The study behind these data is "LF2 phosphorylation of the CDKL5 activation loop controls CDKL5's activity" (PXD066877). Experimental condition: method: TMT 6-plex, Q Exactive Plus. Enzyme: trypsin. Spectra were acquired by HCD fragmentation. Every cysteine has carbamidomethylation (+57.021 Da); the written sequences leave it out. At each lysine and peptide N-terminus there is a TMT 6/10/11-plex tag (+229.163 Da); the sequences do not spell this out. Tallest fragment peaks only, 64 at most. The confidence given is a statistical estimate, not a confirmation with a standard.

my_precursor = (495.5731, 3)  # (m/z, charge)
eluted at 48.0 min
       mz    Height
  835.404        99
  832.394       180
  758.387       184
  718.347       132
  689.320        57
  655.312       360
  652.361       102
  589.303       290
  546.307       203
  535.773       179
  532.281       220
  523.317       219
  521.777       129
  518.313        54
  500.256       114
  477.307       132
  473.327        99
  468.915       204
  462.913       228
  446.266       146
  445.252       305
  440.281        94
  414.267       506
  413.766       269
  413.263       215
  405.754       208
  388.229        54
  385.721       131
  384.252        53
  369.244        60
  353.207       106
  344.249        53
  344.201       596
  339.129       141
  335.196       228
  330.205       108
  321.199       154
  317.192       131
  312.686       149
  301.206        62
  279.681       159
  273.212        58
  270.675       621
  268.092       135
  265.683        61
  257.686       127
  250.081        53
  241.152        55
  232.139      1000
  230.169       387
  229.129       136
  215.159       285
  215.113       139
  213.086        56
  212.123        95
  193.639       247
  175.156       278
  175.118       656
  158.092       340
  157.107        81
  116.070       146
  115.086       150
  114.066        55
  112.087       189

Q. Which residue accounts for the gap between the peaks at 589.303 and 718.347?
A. gap=129.044; residue=glutamate (E); residue mass=129.043

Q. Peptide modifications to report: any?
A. Yep: phosphorylation on T3.

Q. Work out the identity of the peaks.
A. 175.118 -> y1 +R | 317.192 -> y3 +AA | 388.229 -> y4 +A | 445.252 -> y5 +G | 532.281 -> y6 +S | 589.303 -> y7 +G | 718.347 -> y8 +E | 193.639 -> b1^2+ +R | 157.107 -> y1-H2O | 158.092 -> y1-NH3 | 229.129 -> y2-NH3 | 440.281 -> b2-NH3 | 270.675 -> b3-H3PO4^2+ | 335.196 -> b4-H3PO4^2+ | 500.256 -> b8-H3PO4^2+ | 535.773 -> b9-H3PO4^2+ | 462.913 -> p-H3PO4^3+ | 112.087 -> R-NH3 immonium | 230.169 -> tag ion

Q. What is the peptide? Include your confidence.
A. RAT(+79.97)EEGSGAAAR
Probability: 99%

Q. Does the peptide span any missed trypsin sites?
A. It contains 1, located after R1.

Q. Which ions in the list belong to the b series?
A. b1.

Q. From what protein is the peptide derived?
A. Kinesin-like protein KLP1 (KLP1, P46870), residues 442 to 453; it is shared, with other genes numbering 1.

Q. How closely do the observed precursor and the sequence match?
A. Calc. m/z 495.5734, error -0.6 ppm.